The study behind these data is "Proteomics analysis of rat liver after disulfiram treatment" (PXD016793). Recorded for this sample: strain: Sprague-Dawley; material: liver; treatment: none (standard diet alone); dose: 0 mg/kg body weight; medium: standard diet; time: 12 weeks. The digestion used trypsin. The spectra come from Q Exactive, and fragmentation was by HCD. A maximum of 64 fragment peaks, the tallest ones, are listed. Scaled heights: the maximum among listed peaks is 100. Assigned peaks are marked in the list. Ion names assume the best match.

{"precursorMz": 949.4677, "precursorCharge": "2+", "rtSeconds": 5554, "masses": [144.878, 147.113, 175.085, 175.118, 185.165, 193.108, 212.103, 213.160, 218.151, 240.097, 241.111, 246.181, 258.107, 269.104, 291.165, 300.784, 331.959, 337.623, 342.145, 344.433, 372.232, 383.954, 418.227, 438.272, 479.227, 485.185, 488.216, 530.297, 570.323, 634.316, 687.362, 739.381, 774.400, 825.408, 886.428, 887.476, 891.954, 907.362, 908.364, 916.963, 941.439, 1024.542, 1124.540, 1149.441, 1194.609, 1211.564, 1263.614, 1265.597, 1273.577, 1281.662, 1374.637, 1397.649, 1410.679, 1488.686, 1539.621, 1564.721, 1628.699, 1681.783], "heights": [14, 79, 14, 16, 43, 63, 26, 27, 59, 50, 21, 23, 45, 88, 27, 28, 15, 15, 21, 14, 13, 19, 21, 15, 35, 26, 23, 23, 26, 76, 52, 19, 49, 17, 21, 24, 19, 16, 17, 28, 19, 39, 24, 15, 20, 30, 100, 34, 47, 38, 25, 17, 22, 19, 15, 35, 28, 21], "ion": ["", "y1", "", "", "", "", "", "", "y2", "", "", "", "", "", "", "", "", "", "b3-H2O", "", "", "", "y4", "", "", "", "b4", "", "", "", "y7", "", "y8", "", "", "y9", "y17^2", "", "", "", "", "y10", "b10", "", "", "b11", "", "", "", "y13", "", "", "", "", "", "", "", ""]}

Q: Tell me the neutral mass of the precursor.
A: It comes to 1896.921 Da, via (m/z − 1.00728) × 2.

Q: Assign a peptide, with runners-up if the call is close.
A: {"DPFQESGLHLSPTAAEAK": "99%"}

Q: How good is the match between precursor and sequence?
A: Using the theoretical m/z of 949.4682, one obtains an error of -0.5 ppm.